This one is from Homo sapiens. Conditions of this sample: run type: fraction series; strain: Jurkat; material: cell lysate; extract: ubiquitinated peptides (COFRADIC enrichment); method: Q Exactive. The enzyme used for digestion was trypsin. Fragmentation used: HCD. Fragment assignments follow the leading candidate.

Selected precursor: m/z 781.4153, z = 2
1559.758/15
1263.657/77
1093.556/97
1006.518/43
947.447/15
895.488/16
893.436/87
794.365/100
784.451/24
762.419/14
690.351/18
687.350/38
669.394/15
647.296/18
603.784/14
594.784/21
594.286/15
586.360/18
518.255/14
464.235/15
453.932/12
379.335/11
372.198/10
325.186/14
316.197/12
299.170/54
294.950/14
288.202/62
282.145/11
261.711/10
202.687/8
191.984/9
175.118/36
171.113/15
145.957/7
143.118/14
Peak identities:
175.118: y1 +R
288.202: y2 +L
518.255: y4 +DD
647.296: y5 +E
794.365: y6 +F
893.436: y7 +V
1006.518: y8 +L
1093.556: y9 +S
1263.657: y10 +K[Acetyl]
171.113: b2 +GL
299.170: b3 +Q
669.394: b6 +K[Acetyl]SL
687.350: y11-H2O(2+)
282.145: b3-NH3
143.118: a2
Rank 1: GLQK[Acetyl]SLVFEDDLR - 99%
Molecular formula: C69H112N18O23 | Precursor error: +0.8 ppm | Matched intensity: 70% | Observed mass: 1560.816 Da | Stretches of unproven order: G1-L2